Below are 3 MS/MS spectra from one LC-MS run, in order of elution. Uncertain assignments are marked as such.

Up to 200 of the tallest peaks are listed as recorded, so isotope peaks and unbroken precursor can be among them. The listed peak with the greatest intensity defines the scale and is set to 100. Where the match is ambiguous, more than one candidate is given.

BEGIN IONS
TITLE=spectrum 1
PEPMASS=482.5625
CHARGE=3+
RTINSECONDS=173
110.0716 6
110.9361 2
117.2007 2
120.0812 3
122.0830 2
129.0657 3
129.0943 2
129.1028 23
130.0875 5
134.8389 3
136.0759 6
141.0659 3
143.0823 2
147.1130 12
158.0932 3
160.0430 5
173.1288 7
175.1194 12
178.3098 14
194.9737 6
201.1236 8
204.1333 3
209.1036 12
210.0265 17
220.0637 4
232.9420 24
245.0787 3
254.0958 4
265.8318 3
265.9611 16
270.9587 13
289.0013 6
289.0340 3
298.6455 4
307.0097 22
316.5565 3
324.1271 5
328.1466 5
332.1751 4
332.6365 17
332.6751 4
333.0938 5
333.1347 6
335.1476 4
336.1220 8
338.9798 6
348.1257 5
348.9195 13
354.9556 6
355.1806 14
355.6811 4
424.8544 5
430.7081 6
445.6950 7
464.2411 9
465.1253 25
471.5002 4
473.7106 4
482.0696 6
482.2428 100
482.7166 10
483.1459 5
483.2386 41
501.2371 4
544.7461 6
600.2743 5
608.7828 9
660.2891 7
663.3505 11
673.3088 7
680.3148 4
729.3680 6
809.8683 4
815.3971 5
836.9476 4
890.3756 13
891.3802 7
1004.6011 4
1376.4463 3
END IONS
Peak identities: 147.1130 y1 | 600.2743 y5 | 815.3971 y7 | 544.7461 y10++ | 608.7828 y12++ | 673.3088 y13++ | 501.2371 b6 | 129.1028 y1-H2O | 130.0875 y1-NH3 | 201.1236 a2 | 110.0716 imm(H)
Rank 1: VEGASGESKDSNHK picked at isotope +1, probable, 90%
Theoretical neutral mass: 1443.6590 Da
Precursor neutral mass: 1444.666 Da (M+1 peak)

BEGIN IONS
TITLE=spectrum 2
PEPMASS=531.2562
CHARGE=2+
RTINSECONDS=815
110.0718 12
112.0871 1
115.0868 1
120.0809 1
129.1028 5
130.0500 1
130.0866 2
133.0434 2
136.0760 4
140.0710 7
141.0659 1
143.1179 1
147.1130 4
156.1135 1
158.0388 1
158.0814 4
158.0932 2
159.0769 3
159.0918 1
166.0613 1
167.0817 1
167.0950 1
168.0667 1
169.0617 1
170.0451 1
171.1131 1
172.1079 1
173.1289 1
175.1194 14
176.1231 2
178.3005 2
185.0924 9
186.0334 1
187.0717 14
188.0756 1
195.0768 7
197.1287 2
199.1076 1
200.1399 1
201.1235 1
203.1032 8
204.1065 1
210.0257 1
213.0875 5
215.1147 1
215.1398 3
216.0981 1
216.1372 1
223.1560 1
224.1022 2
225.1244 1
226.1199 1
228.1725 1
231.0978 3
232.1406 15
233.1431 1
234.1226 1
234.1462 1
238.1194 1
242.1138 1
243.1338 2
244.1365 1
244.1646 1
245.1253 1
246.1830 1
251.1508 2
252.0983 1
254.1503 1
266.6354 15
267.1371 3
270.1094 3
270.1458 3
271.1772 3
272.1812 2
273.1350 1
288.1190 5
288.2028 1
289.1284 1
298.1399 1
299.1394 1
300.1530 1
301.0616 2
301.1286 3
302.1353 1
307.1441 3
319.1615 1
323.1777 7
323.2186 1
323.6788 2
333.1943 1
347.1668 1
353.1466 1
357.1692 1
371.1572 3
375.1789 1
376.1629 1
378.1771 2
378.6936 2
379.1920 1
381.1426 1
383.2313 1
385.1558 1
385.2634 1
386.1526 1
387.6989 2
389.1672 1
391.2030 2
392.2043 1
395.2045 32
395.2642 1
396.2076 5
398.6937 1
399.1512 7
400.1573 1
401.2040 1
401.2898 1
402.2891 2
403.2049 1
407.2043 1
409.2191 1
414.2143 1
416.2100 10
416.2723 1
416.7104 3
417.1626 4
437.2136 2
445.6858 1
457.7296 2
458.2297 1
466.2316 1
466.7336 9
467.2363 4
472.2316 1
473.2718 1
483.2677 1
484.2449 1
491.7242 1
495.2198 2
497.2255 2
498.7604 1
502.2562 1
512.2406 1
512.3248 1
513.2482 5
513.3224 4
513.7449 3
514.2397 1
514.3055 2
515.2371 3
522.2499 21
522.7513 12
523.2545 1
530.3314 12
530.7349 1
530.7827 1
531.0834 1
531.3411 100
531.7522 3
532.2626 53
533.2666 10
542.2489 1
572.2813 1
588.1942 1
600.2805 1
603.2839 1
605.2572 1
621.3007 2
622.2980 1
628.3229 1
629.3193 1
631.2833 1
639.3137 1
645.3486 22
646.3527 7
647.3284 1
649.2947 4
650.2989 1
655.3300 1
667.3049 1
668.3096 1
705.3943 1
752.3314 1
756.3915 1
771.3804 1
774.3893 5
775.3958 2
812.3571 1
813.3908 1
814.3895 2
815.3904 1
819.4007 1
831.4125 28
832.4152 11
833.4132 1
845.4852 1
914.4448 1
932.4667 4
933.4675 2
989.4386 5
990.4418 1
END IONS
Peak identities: no ion series assigned
Rank 1: unidentified
Precursor neutral mass: 1060.498 Da

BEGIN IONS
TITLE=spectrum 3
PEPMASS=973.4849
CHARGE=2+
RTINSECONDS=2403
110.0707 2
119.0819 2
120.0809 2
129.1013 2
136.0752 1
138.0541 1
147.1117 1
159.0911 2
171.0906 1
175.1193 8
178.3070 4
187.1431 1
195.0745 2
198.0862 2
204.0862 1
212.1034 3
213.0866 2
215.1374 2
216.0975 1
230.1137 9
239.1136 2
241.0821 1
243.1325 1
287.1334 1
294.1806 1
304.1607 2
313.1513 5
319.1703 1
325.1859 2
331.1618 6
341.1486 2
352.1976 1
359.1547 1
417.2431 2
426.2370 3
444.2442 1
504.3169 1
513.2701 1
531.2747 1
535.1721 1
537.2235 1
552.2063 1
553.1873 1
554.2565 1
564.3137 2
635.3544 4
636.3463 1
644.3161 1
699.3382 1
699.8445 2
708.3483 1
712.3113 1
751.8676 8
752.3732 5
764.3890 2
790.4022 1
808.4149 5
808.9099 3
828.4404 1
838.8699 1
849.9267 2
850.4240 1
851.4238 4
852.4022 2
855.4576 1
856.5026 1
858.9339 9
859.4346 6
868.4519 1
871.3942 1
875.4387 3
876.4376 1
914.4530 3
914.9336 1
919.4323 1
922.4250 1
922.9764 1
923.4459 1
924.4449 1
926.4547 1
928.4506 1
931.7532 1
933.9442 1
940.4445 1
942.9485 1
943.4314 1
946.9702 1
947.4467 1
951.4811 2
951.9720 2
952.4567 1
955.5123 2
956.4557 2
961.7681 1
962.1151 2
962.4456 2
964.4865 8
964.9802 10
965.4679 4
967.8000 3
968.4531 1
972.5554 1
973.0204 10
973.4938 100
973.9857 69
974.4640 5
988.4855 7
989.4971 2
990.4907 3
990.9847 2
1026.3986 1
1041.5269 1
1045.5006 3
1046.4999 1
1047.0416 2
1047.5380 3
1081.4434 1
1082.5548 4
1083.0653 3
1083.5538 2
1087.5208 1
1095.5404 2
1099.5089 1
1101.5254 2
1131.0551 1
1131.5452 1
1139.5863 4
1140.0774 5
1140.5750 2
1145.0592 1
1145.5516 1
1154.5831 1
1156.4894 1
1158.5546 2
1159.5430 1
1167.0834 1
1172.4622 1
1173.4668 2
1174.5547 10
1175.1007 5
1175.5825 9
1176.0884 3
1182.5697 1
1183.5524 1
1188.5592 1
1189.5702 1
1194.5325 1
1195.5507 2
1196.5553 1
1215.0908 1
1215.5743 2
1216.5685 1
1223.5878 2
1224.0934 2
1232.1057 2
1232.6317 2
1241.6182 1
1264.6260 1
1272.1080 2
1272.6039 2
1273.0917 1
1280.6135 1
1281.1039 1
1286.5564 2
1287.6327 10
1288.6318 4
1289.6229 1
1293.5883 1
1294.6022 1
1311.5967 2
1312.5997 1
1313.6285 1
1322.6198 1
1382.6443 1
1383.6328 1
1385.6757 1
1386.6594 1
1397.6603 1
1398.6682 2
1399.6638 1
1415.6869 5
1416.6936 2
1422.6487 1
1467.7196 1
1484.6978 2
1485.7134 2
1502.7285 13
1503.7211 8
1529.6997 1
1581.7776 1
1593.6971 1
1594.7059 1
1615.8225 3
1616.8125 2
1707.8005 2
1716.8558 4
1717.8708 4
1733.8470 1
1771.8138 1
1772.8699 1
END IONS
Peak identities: 175.1193 y1 | 304.1607 y2 | 417.2431 y3 | 564.3137 y4 | 635.3544 y5 | 764.3890 y6 | 851.4238 y7 | 988.4855 y8 | 1174.5547 y9 | 1287.6327 y10 | 644.3161 y10++ | 1415.6869 y11 | 708.3483 y11++ | 1502.7285 y12 | 751.8676 y12++ | 1615.8225 y13 | 808.4149 y13++ | 1716.8558 y14 | 858.9339 y14++ | 922.9764 y15++ | 230.1137 b2 | 331.1618 b3 | 444.2442 b4 | 531.2747 b5 | 1095.5404 b9 | 1182.5697 b10 | 1311.5967 b11 | 1382.6443 b12 | 1529.6997 b13 | 287.1334 y2-NH3 | 1397.6603 y11-H2O | 1398.6682 y11-NH3 | 699.3382 y11-H2O++ | 699.8445 y11-NH3++ | 1484.6978 y12-H2O | 1485.7134 y12-NH3 | 849.9267 y14-H2O++ | 914.4530 y15-NH3++ | 212.1034 b2-H2O | 213.0866 b2-NH3 | 313.1513 b3-H2O | 426.2370 b4-H2O | 513.2701 b5-H2O | 1293.5883 b11-H2O | 1294.6022 b11-NH3 | 1154.5831 a10 | 964.4865 precursor-H2O++ | 187.1431 internal TL-CO | 198.0862 internal SQ-H2O | 215.1374 internal TL | 216.0975 internal SQ | 243.1325 internal IE | 110.0707 imm(H) | 120.0809 imm(F) | 752.3732 y12++ 13C | 808.9099 y13++ 13C | 850.4240 y14-H2O++ 13C | 859.4346 y14++ 13C | 964.9802 precursor-H2O++ 13C | 989.4971 y8 13C | 1288.6318 y10 13C | 1312.5997 b11 13C | 1399.6638 y11-NH3 13C | 1416.6936 y11 13C | 1503.7211 y12 13C | 1616.8125 y13 13C | 1717.8708 y14 13C
Rank 1: TQTLSQLE(+57.02)HSEAFIER, uncertain, 60%; TQTLSQLEH(+57.02)SEAFIER, outside chance, 10%
Precursor neutral mass: 1944.955 Da

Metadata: The proteins underwent trypsin digestion. The measurements used Orbitrap Fusion Lumos as the mass spectrometer and HCD for fragmentation.